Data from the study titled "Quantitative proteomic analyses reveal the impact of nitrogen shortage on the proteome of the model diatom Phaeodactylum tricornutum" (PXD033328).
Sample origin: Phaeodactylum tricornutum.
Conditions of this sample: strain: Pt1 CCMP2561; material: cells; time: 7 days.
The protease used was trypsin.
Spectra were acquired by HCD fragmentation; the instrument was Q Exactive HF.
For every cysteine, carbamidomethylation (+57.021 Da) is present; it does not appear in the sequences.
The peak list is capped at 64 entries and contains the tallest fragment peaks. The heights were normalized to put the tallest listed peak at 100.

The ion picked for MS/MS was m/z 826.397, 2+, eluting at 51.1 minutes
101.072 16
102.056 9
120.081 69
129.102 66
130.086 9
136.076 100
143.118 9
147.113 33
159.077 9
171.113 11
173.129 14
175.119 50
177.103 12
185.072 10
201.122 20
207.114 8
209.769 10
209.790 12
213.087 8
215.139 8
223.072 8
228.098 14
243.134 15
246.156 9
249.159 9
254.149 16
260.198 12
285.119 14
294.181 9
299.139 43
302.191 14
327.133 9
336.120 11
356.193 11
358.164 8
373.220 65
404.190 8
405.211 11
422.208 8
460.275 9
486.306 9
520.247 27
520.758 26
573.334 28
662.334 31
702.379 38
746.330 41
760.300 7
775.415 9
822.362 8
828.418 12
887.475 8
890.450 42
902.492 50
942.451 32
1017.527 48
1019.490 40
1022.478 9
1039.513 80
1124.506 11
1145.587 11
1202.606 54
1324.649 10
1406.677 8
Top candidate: GSTGFGQDSIESLPTR [very strong, 99%]
Modifications: none
Explained intensity: 35%
Backbone bonds with an ion: 10 of 15
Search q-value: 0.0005
Protein match: Prolyl endopeptidase (PTTT1_LOCUS24589, A0A8J9S6Y8)
Protein positions: 11-26
Species: Phaeodactylum tricornutum
Stretches of unproven order: G1-T3, G4-F5, S9-I10, P14-T15
Interpreted peaks: 175.119 y1 +R; 373.220 y3 +PT; 486.306 y4 +L; 573.334 y5 +S; 702.379 y6 +E; 902.492 y8 +SI; 1017.527 y9 +D; 1145.587 y10 +Q; 1202.606 y11 +G; 1406.677 y13 +GF; 356.193 y3-NH3; 228.098 b3-H2O; 285.119 b4-H2O; 101.072 Imm-Q; 102.056 Imm-E; 120.081 Imm-F